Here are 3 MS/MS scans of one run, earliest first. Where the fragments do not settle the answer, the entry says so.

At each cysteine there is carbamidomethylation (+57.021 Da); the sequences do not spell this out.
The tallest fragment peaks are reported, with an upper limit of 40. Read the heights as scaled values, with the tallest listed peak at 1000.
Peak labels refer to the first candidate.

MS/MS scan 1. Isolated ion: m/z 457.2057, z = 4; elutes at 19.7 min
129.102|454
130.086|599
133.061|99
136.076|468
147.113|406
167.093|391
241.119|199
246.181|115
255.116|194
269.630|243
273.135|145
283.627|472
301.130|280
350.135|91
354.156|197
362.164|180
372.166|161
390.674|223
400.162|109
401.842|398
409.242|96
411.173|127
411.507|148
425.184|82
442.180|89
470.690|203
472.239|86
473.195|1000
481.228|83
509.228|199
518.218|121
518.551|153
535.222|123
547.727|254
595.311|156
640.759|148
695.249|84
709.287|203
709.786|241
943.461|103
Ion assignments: none
Call: none found
Neutral mass: 1824.794 Da

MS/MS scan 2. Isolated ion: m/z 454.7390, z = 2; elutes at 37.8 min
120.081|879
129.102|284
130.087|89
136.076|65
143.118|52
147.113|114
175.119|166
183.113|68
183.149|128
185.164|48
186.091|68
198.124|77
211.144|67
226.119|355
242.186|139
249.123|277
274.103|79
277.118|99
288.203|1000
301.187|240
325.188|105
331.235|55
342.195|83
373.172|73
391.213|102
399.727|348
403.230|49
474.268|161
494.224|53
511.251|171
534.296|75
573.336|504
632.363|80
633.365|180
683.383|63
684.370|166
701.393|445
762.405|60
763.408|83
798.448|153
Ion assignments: y1+ +K at 147.113; y3+ +AI at 331.235; y6+ +VSD at 632.363; b2+ +FE at 277.118; y1-H2O+ at 129.102; y1-NH3+ at 130.087; y2-H2O+ at 242.186; a2+ at 249.123; internal SDA at 274.103; internal VSDA at 373.172; imm(F) at 120.081
Call: FEVSDAIK
P(correct): 30%
Not ruled out: other (70%)
Neutral mass: 907.463 Da

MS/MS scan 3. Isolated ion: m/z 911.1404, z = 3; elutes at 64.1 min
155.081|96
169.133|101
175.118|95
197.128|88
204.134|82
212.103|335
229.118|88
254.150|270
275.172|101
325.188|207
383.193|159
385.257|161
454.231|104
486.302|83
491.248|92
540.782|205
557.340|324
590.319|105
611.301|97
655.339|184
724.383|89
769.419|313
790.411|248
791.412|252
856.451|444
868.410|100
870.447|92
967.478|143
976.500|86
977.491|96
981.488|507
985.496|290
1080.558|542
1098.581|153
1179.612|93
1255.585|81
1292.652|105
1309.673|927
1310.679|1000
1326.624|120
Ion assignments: none
Call: no reliable match
Neutral mass: 2730.399 Da

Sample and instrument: The peptides come from proteins digested with trypsin. The peptide ions were fragmented by HCD; the mass spectrometer was Q Exactive Plus.